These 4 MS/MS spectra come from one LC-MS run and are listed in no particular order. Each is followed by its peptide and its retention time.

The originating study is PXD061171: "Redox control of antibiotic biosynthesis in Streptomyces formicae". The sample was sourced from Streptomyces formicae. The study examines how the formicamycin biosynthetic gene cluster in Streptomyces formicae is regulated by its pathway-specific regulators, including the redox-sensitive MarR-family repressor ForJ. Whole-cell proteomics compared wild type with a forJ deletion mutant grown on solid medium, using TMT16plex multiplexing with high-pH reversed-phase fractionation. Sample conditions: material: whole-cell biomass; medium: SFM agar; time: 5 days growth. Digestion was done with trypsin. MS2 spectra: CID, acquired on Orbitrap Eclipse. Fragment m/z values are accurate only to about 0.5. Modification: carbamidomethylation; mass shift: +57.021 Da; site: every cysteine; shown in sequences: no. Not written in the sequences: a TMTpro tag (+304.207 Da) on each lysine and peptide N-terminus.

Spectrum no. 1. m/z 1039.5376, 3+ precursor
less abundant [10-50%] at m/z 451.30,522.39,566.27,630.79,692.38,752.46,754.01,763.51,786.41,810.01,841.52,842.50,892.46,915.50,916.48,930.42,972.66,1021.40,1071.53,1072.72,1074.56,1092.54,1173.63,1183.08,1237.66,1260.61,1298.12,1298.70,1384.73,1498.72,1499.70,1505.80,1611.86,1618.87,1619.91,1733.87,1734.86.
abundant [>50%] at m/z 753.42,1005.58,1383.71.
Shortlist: {"TEEVELSWNILDPIEEYWDK": "secure, 99%"}
Identified fragments: 451.30: y1, 566.27: y2, 752.46: y3, 915.50: y4, 1173.63: y6, 1383.71: y8, 692.38: y8++, 1498.72: y9, 1611.86: y10, 763.51: b4, 892.46: b5, 1005.58: b6, 1092.54: b7, 1505.80: b10, 753.42: b10++, 1618.87: b11, 810.01: b11++, 1733.87: b12, 972.66: b14++, 1183.08: b17++, 1074.56: b7-H2O, 1260.61: b8-H2O, 1384.73: y8 isotope, 1499.70: y9 isotope, 1619.91: b11 isotope, 1734.86: b12 isotope
Eluted at 111.0 min

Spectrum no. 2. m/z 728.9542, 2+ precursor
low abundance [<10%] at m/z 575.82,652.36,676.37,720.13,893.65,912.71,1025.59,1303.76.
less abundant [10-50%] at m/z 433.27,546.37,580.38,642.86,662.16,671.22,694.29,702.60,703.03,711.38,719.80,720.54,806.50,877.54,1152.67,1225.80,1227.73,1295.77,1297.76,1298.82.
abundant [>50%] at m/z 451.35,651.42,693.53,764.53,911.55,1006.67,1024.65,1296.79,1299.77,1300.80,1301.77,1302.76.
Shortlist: {"QLFLAEK": "secure, 99%"}
Identified fragments: 451.35: y1, 580.38: y2, 651.42: y3, 764.53: y4, 911.55: y5, 1024.65: y6, 433.27: b1, 546.37: b2, 693.53: b3, 806.50: b4, 877.54: b5, 1006.67: b6, 893.65: y5-H2O, 676.37: b3-NH3, 719.80: precursor-H2O++, 652.36: y3 isotope, 912.71: y5 isotope, 1025.59: y6 isotope
Eluted at 76.7 min

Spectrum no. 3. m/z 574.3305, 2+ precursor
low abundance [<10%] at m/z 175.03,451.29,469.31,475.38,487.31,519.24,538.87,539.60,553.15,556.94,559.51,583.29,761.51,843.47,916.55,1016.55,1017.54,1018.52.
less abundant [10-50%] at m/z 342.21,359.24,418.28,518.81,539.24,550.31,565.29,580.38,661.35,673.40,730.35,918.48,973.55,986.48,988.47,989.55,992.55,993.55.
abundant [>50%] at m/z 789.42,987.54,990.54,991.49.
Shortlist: {"LGWQPSR": "secure, 98%"}
Identified fragments: 175.03: y1, 359.24: y3, 487.31: y4, 673.40: y5, 730.35: y6, 418.28: b1, 475.38: b2, 661.35: b3, 789.42: b4, 973.55: b6, 342.21: y3-NH3, 469.31: y4-H2O, 761.51: a4, 565.29: precursor-H2O++
Eluted at 61.3 min

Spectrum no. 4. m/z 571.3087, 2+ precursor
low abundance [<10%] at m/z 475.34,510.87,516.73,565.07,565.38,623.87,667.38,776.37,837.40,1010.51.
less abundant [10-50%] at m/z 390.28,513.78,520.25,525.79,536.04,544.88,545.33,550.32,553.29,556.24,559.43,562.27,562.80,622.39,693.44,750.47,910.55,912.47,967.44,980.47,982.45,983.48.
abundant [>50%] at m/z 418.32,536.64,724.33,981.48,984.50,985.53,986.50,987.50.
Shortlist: {"LGFAGCGR": "secure, 99%"}
Identified fragments: 520.25: y5, 667.38: y6, 724.33: y7, 418.32: b1, 475.34: b2, 622.39: b3, 693.44: b4, 750.47: b5, 910.55: b6, 967.44: b7, 390.28: a1, 562.27: precursor-H2O++
Eluted at 59.2 min